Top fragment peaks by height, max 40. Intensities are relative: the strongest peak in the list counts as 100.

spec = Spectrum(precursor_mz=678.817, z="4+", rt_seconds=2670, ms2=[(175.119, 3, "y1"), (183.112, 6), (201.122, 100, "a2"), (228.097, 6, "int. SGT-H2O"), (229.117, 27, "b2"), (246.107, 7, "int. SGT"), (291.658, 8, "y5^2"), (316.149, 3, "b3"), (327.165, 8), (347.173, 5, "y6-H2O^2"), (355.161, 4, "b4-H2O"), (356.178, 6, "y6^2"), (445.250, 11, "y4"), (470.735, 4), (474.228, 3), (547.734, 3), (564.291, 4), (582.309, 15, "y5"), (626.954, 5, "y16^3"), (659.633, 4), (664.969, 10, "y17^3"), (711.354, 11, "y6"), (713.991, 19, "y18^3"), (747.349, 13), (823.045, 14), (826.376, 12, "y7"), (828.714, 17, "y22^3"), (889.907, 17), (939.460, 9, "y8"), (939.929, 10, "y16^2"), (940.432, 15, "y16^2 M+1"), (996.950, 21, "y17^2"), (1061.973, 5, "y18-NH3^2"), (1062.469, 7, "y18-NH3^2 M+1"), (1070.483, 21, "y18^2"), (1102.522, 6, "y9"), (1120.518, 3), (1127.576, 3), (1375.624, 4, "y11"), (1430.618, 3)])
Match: DLSGTVFNTGGC[Carbamidomethyl]KSWYLDEHGVNR, high
Modifications: carbamidomethylation on C12
Molecular formula: C117H174N34O39S
Matched intensity: 81%
Cleavages seen: 13 of 23
Measured neutral mass: 2711.239 Da

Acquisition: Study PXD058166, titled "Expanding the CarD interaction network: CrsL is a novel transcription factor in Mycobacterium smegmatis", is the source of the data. Species: Mycolicibacterium smegmatis. Conditions of this sample: material: cells; genotype: CarD-FLAG; treatment: anhydrotetracycline induction; dose: 1 ng/mL anhydrotetracycline; time: stationary phase (24 h); medium: Middlebrook 7H9 with 0.2% glycerol and 0.05% Tween 80; extract: anti-FLAG immunoprecipitation eluate. Digestion protease: trypsin. Acquisition: HCD on Orbitrap Fusion Lumos.